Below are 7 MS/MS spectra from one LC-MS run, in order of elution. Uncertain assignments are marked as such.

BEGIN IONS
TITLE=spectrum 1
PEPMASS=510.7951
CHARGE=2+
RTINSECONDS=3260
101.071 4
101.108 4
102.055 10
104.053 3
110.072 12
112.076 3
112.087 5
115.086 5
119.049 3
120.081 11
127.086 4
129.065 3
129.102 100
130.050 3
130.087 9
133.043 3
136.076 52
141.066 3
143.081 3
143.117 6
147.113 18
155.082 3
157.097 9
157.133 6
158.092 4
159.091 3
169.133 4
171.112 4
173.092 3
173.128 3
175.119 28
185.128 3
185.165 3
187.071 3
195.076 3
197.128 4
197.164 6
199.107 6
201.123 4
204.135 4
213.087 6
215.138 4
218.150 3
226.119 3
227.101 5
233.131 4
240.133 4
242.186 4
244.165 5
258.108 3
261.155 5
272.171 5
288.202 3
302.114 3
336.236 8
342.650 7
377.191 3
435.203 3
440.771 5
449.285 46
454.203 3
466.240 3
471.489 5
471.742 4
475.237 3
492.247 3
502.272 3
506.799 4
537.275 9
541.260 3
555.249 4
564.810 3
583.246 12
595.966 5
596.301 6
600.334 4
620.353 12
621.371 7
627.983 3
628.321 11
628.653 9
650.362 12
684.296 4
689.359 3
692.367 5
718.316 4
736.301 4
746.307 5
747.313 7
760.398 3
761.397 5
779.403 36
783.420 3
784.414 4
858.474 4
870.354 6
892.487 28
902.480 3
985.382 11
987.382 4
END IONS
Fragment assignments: 175.12 y1+, 466.24 y3+, 537.28 y4+, 650.36 y5+, 779.40 y6+, 892.49 y7+, 242.19 b2+, 158.09 y1-NH3+, 761.40 y6-H2O+, 101.11 a1+, 101.07 immonium Q, 102.06 immonium E, 112.09 immonium R-NH3, 136.08 immonium Y
Likeliest peptide: KLELAQYR
Match probability: 0.99
Chemical formula: C46H77N13O13 | Peptide ends: one end was not made by the enzyme

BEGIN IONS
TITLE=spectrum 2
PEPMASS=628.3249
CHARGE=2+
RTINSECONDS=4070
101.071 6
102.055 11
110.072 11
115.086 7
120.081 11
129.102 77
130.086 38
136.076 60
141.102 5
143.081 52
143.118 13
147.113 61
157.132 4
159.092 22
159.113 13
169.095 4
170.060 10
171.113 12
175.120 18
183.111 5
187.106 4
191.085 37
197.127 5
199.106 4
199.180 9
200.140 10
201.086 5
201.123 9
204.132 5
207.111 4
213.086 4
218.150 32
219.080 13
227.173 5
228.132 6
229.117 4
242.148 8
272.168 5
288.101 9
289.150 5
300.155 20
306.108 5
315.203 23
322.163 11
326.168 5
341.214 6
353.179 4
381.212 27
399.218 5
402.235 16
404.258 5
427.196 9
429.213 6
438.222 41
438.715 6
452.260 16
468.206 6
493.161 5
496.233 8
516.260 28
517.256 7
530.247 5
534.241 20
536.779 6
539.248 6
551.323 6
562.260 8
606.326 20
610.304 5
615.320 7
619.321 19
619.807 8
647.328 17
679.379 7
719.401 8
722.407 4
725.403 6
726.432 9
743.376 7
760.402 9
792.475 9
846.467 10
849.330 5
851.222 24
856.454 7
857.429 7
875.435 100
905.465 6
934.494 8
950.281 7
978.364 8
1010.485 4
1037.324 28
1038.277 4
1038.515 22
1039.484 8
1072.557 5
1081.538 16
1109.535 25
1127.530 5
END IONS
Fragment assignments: 147.11 y1+, 218.15 y2+, 381.21 y3+, 722.41 y6+, 934.49 y8+, 322.16 b2+, 534.24 b4+, 647.33 b5+, 760.40 b6+, 875.44 b7+, 438.22 b7++, 1109.54 b9+, 129.10 y1-H2O+, 130.09 y1-NH3+, 200.14 y2-H2O+, 201.12 y2-NH3+, 743.38 b6-NH3+, 857.43 b7-H2O+, 429.21 b7-H2O++, 1081.54 a9+, 619.32 p-H2O++, 619.81 p-NH3++, 213.09 internal PD, 229.12 internal DL, 110.07 immonium H, 136.08 immonium Y
Likeliest peptide: (+27.99)-HRPDLIDYAK
Match probability: 0.80

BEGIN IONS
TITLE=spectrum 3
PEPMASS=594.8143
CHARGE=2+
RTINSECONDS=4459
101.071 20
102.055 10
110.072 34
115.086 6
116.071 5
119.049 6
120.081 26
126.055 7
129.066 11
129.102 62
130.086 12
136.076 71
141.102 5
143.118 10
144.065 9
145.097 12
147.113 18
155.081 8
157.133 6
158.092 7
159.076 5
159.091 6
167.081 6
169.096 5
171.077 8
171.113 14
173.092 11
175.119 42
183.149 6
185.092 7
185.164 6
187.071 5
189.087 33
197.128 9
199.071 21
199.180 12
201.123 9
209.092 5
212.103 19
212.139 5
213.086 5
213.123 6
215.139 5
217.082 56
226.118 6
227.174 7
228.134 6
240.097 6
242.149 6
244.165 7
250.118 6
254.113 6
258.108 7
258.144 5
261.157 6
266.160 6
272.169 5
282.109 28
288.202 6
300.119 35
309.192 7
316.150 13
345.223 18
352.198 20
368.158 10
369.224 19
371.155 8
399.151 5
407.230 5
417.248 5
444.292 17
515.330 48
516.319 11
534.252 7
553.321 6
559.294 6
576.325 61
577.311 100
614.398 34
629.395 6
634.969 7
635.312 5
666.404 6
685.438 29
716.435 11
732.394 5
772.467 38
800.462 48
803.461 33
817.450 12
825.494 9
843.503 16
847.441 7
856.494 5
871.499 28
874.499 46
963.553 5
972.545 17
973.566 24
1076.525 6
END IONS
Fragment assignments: 175.12 y1+, 288.20 y2+, 345.22 y3+, 444.29 y4+, 515.33 y5+, 614.40 y6+, 685.44 y7+, 800.46 y8+, 871.50 y9+, 972.55 y10+, 217.08 b2+, 158.09 y1-NH3+, 199.07 b2-H2O+, 300.12 b3-H2O+, 371.16 b4-H2O+, 189.09 a2+, 228.13 internal AVG, 240.10 internal AS(+27.99)A-H2O, 242.15 internal AVA, 258.11 internal AS(+27.99)A
Likeliest peptide: DTTAS(+27.99)AVAVGLR
Match probability: 0.85
Chemical formula: C49H85N15O19 | Organism: Mus musculus

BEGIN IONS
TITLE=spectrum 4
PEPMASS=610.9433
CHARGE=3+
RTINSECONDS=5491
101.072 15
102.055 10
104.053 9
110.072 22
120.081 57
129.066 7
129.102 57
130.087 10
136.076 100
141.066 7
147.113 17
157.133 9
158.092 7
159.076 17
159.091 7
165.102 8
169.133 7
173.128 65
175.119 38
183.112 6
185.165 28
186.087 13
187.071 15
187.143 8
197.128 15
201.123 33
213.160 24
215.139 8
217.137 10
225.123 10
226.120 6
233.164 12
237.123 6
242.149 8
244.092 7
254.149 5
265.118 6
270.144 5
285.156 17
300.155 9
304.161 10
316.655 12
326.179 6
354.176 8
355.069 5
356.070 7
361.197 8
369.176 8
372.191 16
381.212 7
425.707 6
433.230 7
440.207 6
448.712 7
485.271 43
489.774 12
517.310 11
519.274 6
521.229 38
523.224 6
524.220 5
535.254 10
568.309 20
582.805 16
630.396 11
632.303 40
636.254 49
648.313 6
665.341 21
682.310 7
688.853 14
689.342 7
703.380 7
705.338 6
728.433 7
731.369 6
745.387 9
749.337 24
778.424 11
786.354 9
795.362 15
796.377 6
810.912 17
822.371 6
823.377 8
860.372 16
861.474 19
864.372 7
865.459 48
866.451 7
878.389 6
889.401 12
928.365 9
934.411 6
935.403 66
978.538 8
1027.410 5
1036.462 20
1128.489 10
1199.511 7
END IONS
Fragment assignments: 175.12 y1+, 361.20 y2+, 521.23 y3+, 636.25 y4+, 749.34 y5+, 878.39 y6+, 935.40 y7+, 1199.51 y9+, 372.19 b4+, 485.27 b5+, 632.30 b6+, 316.66 b6++, 795.36 b7+, 448.71 b8++, 158.09 y1-NH3+, 860.37 y6-H2O+, 120.08 b3-H2O++, 354.18 b4-H2O+, 568.31 b6-CH4SO+, 731.37 b7-CH4SO+, 244.09 internal GAD, 300.16 internal ADI, 104.05 immonium M, 136.08 immonium Y, 159.09 immonium W
Likeliest peptide: KGADIM(+15.99)YTGT(+27.99)LDC(+57.02)WR
Match probability: 0.90
Chemical formula: C78H119N21O26S2 | Organism: Mus musculus

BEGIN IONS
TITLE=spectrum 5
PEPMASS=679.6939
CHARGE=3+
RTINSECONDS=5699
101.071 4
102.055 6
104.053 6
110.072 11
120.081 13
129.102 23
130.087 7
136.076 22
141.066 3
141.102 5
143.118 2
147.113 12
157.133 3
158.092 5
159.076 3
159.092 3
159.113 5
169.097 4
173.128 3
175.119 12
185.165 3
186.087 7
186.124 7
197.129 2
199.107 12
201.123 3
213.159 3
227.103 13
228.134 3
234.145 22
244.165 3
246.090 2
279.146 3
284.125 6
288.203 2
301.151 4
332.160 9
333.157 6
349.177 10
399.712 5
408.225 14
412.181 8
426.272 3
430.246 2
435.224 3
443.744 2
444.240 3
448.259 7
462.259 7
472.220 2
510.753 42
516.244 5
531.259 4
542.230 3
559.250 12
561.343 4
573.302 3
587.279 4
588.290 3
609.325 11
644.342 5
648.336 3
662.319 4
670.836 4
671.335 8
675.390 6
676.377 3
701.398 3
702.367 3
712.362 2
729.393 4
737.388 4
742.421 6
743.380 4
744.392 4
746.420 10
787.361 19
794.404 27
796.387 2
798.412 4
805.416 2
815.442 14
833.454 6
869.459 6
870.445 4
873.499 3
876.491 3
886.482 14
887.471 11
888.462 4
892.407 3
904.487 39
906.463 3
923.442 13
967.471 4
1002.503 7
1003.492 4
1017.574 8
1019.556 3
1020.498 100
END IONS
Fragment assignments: 147.11 y1+, 234.15 y2+, 349.18 y3+, 462.26 y4+, 609.33 y5+, 737.39 y6+, 794.40 y7+, 923.44 y8+, 1020.50 y9+, 510.75 y9++, 448.26 b3+, 561.34 b4+, 675.39 b5+, 746.42 b6+, 833.45 b7+, 904.49 b8+, 1017.57 b9+, 129.10 y1-H2O+, 130.09 y1-NH3+, 444.24 y4-H2O+, 1002.50 y9-H2O+, 1003.49 y9-NH3+, 332.16 b2-NH3+, 430.25 b3-H2O+, 729.39 b6-NH3+, 815.44 b7-H2O+, 408.23 b7-H2O++, 886.48 b8-H2O+, 887.47 b8-NH3+, 443.74 b8-H2O++, 876.49 a8+, 141.07 internal AS-H2O, 158.09 internal NA-CO, 159.08 internal AS, 185.17 internal VL-CO, 186.09 internal NA, 199.11 internal PE-CO, 213.16 internal VL, 227.10 internal PE, 228.13 internal LN, 284.13 internal PEG, 333.16 internal GQF, 412.18 internal PEGQ, 559.25 internal PEGQF, 101.07 immonium Q, 102.06 immonium E, 120.08 immonium F, 136.08 immonium Y
Likeliest peptide: YK(+57.02)VLNASAIPEGQFIDSK
Match probability: 0.50
Other contenders: (+57.02)-YKVLNASAIPEGQFIDSK, probability 0.20
The fragments leave the site open.

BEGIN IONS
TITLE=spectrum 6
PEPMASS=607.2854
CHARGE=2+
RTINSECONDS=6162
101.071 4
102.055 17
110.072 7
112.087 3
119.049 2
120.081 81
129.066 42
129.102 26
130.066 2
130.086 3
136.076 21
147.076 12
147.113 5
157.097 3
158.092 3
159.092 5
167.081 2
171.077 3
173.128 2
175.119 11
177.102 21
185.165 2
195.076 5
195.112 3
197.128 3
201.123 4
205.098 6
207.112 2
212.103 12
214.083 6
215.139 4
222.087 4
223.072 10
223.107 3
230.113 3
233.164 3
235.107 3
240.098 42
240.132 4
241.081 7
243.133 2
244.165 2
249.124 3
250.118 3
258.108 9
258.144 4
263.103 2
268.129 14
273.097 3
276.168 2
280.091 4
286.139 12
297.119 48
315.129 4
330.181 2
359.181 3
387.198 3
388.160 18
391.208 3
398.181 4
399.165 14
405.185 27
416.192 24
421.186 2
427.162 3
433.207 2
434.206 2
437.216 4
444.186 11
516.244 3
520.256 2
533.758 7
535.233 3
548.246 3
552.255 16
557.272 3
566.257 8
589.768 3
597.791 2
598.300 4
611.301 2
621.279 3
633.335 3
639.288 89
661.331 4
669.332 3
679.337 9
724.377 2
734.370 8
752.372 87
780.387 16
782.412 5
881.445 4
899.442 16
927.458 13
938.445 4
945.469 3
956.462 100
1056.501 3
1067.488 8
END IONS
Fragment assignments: nothing assigned
Likeliest peptide: none found

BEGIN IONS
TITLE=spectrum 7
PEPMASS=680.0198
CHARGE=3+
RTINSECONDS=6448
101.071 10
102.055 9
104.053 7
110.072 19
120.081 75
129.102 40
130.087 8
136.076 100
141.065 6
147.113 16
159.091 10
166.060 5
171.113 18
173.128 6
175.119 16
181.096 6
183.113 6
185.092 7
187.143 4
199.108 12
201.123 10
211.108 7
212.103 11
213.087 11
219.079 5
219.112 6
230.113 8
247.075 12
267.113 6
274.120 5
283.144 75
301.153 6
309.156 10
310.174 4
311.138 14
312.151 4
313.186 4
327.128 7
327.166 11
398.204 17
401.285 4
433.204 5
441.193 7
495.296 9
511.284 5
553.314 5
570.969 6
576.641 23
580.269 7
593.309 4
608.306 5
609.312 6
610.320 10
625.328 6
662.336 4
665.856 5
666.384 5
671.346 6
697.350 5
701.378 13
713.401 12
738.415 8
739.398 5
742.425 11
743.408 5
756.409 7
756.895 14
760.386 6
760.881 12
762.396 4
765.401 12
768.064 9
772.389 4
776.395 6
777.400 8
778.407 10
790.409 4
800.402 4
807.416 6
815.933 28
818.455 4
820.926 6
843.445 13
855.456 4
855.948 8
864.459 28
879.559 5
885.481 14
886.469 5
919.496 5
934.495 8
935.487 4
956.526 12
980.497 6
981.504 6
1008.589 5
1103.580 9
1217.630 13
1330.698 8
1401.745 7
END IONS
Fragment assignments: 147.11 y1+, 310.17 y2+, 495.30 y3+, 610.32 y4+, 738.42 y5+, 885.48 y6+, 956.53 y7+, 1103.58 y8+, 1217.63 y9+, 609.31 y9++, 1330.70 y10+, 665.86 y10++, 1401.75 y11+, 701.38 y11++, 765.40 y12++, 815.93 y13++, 864.46 y14++, 576.64 y14+++, 311.14 b2+, 772.39 b13++, 129.10 y1-H2O+, 130.09 y1-NH3+, 756.41 y12-H2O++, 756.90 y12-NH3++, 807.42 y13-NH3++, 855.46 y14-H2O++, 855.95 b14-H2O++, 283.14 a2+, 171.11 internal PT-CO, 181.10 internal PT-H2O, 199.11 internal PT, 212.10 internal TQ-H2O, 219.11 internal FA, 230.11 internal TQ, 301.15 internal DK(+57.02), 309.16 internal PTQ-H2O, 313.19 internal QAL, 327.17 internal PTQ, 398.20 internal PTQA, 511.28 internal PTQAL, 625.33 internal PTQALN, 101.07 immonium Q, 120.08 immonium F, 136.08 immonium Y
Likeliest peptide: YFPTQALNFAFKDK(+57.02)YK
Match probability: 0.85
Chemical formula: C99H140N22O25

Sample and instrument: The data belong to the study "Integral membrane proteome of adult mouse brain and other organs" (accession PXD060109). This one is from Mus musculus. Sample details: genotype: wild type; material: skeletal muscle; extract: integral membrane fraction (carbonate-extracted); time: adult. Proteins were cut into peptides with trypsin.